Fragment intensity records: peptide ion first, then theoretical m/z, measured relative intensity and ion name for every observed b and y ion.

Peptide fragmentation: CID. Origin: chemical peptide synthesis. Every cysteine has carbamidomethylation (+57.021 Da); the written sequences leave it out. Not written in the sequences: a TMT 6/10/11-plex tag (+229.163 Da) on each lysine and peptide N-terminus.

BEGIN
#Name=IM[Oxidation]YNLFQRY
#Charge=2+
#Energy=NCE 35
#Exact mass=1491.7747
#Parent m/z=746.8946
#1 [338.182, 10] y2
#2 [343.254, 70] b1
#3 [466.241, 17] y3
#4 [490.290, 23] b2
#5 [613.309, 25] y4
#6 [653.353, 13] b3
#7 [656.358, 100] b8^2
#8 [726.393, 20] y5
#9 [767.396, 33] b4
#10 [840.436, 22] y6
#11 [880.480, 77] b5
#12 [1003.500, 50] y7
#13 [1027.548, 63] b6
#14 [1150.535, 67] y8
#15 [1155.607, 32] b7
END

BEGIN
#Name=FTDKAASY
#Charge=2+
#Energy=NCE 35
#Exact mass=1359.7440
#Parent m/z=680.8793
#1 [377.239, 13] b1
#2 [475.789, 23] b4^2
#3 [478.286, 6] b2
#4 [511.308, 47] b5^2
#5 [546.826, 82] b6^2
#6 [590.342, 83] b7^2
#7 [593.313, 100] b3
#8 [768.445, 87] y5
#9 [883.472, 9] y6
#10 [950.571, 2] b4
#11 [984.520, 24] y7
#12 [1021.608, 2] b5
END

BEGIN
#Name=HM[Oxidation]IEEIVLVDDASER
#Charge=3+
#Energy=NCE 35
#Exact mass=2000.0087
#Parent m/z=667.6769
#1 [304.162, 3] y2
#2 [367.229, 1] b1
#3 [378.699, 2] b4^2
#4 [391.194, 11] y3
#5 [396.180, 1] y7^2
#6 [443.221, 32] b5^2
#7 [452.722, 2] y8^2
#8 [462.231, 8] y4
#9 [499.763, 86] b6^2
#10 [502.256, 4] y9^2
#11 [549.297, 83] b7^2
#12 [558.798, 1] y10^2
#13 [577.258, 14] y5
#14 [605.839, 100] b8^2
#15 [623.320, 2] y11^2
#16 [627.349, 3] b3
#17 [655.373, 38] b9^2
#18 [687.841, 1] y12^2
#19 [692.285, 50] y6
#20 [712.886, 21] b10^2
#21 [756.391, 3] b4
#22 [770.400, 18] b11^2
#23 [791.353, 63] y7
#24 [805.919, 31] b12^2
#25 [849.435, 14] b13^2
#26 [885.434, 6] b5
#27 [904.437, 35] y8
#28 [913.956, 10] b14^2
#29 [998.518, 5] b6
#30 [1003.505, 10] y9
#31 [1097.586, 4] b7
#32 [1116.589, 1] y10
END

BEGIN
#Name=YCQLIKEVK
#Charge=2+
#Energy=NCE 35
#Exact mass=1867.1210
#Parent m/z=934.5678
#1 [376.276, 76] y1
#2 [393.234, 12] b1
#3 [475.344, 56] y2
#4 [481.326, 4] y4^2
#5 [553.264, 28] b2
#6 [594.410, 13] y6^2
#7 [604.387, 25] y3
#8 [632.878, 19] b6^2
#9 [658.439, 6] y7^2
#10 [681.323, 43] b3
#11 [697.399, 58] b7^2
#12 [738.455, 69] y8^2
#13 [746.934, 44] b8^2
#14 [794.407, 43] b4
#15 [907.491, 77] b5
#16 [961.645, 98] y4
#17 [1074.729, 71] y5
#18 [1187.813, 29] y6
#19 [1264.749, 53] b6
#20 [1315.871, 34] y7
#21 [1393.791, 88] b7
#22 [1475.902, 28] y8
#23 [1492.860, 100] b8
END

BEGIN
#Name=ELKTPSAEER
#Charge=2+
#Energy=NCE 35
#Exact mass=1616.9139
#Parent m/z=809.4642
#1 [304.162, 51] y2
#2 [359.213, 22] b1
#3 [433.204, 3] y3
#4 [472.297, 16] b2
#5 [504.241, 7] y4
#6 [514.331, 3] b5^2
#7 [557.847, 6] b6^2
#8 [573.819, 6] y8^2
#9 [591.273, 7] y5
#10 [593.366, 6] b7^2
#11 [630.361, 61] y9^2
#12 [657.887, 20] b8^2
#13 [688.326, 55] y6
#14 [722.408, 43] b9^2
#15 [789.374, 37] y7
#16 [829.555, 47] b3
#17 [930.602, 39] b4
#18 [1027.655, 3] b5
#19 [1114.687, 5] b6
#20 [1146.632, 27] y8
#21 [1185.724, 11] b7
#22 [1259.716, 25] y9
#23 [1314.767, 100] b8
#24 [1443.810, 68] b9
END

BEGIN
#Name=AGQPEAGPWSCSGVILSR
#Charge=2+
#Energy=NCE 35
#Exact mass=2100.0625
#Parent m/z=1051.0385
#1 [301.207, 3] b1
#2 [358.229, 13] b2
#3 [375.235, 15] y3
#4 [486.287, 65] b3
#5 [488.319, 6] y4
#6 [489.755, 2] y9^2
#7 [583.340, 3] b4
#8 [587.388, 2] y5
#9 [631.322, 1] y11^2
#10 [644.409, 7] y6
#11 [695.351, 2] y13^2
#12 [712.383, 50] b5
#13 [731.441, 7] y7
#14 [783.420, 35] b6
#15 [808.398, 8] y15^2
#16 [840.441, 26] b7
#17 [891.472, 11] y8
#18 [937.494, 3] b8
#19 [978.504, 20] y9
#20 [1123.573, 13] b9
#21 [1164.583, 4] y10
#22 [1210.605, 9] b10
#23 [1261.636, 31] y11
#24 [1318.657, 52] y12
#25 [1370.636, 4] b11
#26 [1389.694, 51] y13
#27 [1457.668, 3] b12
#28 [1514.690, 5] b13
#29 [1518.737, 5] y14
#30 [1613.758, 9] b14
#31 [1615.790, 100] y15
#32 [1726.842, 10] b15
#33 [1743.848, 2] y16
#34 [1800.870, 14] y17
#35 [1839.926, 5] b16
#36 [1926.958, 6] b17
END

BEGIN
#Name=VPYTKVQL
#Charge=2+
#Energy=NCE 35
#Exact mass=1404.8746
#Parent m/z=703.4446
#1 [329.239, 39] b1
#2 [524.334, 6] b5^2
#3 [539.329, 8] y7^2
#4 [573.868, 16] b6^2
#5 [589.355, 1] b3
#6 [637.897, 24] b7^2
#7 [716.487, 2] y4
#8 [817.534, 4] y5
#9 [980.598, 2] y6
#10 [1077.651, 100] y7
END

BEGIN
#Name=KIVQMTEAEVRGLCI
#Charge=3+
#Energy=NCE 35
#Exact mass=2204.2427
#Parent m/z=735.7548
#1 [292.133, 5] y2
#2 [294.218, 19] b1^2
#3 [350.760, 36] b2^2
#4 [359.207, 10] y6^2
#5 [400.294, 56] b3^2
#6 [423.729, 1] y7^2
#7 [459.247, 1] y8^2
#8 [462.238, 3] y4
#9 [464.323, 93] b4^2
#10 [523.769, 2] y9^2
#11 [529.843, 52] b5^2
#12 [574.292, 3] y10^2
#13 [580.367, 44] b6^2
#14 [587.428, 22] b1
#15 [618.339, 12] y5
#16 [639.813, 8] y11^2
#17 [644.889, 100] b7^2
#18 [680.407, 66] b8^2
#19 [700.512, 21] b2
#20 [703.842, 25] y12^2
#21 [717.408, 76] y6
#22 [744.928, 68] b9^2
#23 [753.376, 2] y13^2
#24 [794.463, 22] b10^2
#25 [799.581, 14] b3
#26 [809.918, 3] y14^2
#27 [846.450, 18] y7
#28 [872.513, 12] b11^2
#29 [901.024, 8] b12^2
#30 [917.487, 43] y8
#31 [927.639, 12] b4
#32 [957.566, 30] b13^2
#33 [1037.581, 8] b14^2
#34 [1046.530, 21] y9
#35 [1058.680, 5] b5
#36 [1147.578, 27] y10
#37 [1159.727, 2] b6
#38 [1278.618, 16] y11
#39 [1288.770, 2] b7
#40 [1406.677, 11] y12
#41 [1505.745, 5] y13
#42 [1618.829, 3] y14
END

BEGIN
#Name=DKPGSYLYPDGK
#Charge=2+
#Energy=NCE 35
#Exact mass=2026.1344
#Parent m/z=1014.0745
#1 [345.197, 3] b1
#2 [376.276, 8] y1
#3 [433.297, 63] y2
#4 [548.324, 2] y3
#5 [553.816, 1] b6^2
#6 [610.358, 3] b7^2
#7 [645.377, 34] y4
#8 [691.890, 4] b8^2
#9 [702.455, 19] b2
#10 [797.930, 13] b10^2
#11 [808.440, 13] y5
#12 [826.440, 5] b11^2
#13 [841.980, 100] y11^2
#14 [856.529, 2] b4
#15 [921.524, 8] y6
#16 [943.561, 3] b5
#17 [1084.588, 3] y7
#18 [1106.625, 7] b6
#19 [1171.620, 2] y8
#20 [1219.709, 17] b7
#21 [1228.641, 6] y9
#22 [1325.694, 22] y10
#23 [1382.772, 33] b8
#24 [1594.852, 55] b10
#25 [1651.873, 3] b11
#26 [1682.952, 4] y11
END

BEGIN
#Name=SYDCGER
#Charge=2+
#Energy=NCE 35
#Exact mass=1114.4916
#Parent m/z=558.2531
#1 [175.119, 7] y1
#2 [480.266, 3] b2
#3 [521.214, 90] y4
#4 [595.292, 100] b3
#5 [755.323, 7] b4
#6 [799.304, 3] y6
#7 [812.345, 7] b5
#8 [941.387, 20] b6
END

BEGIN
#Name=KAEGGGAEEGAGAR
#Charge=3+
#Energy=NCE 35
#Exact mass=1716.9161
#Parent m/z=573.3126
#1 [175.119, 13] y1
#2 [187.611, 27] y4^2
#3 [246.156, 2] y2
#4 [280.643, 13] y6^2
#5 [294.218, 7] b1^2
#6 [303.178, 4] y3
#7 [329.736, 13] b2^2
#8 [374.215, 7] y4
#9 [380.683, 38] y8^2
#10 [394.258, 78] b3^2
#11 [409.194, 7] y9^2
#12 [422.768, 16] b4^2
#13 [431.236, 78] y5
#14 [437.704, 11] y10^2
#15 [451.279, 18] b5^2
#16 [466.215, 16] y11^2
#17 [479.790, 38] b6^2
#18 [515.308, 58] b7^2
#19 [530.736, 4] y12^2
#20 [560.279, 51] y6
#21 [566.255, 18] y13^2
#22 [579.830, 62] b8^2
#23 [587.428, 2] b1
#24 [644.351, 100] b9^2
#25 [658.465, 4] b2
#26 [672.862, 53] b10^2
#27 [689.321, 20] y7
#28 [708.380, 51] b11^2
#29 [736.891, 87] b12^2
#30 [760.358, 4] y8
#31 [772.409, 53] b13^2
#32 [787.508, 4] b3
#33 [817.380, 9] y9
#34 [874.401, 16] y10
#35 [931.423, 49] y11
#36 [1029.609, 2] b7
#37 [1060.465, 9] y12
#38 [1131.503, 13] y13
END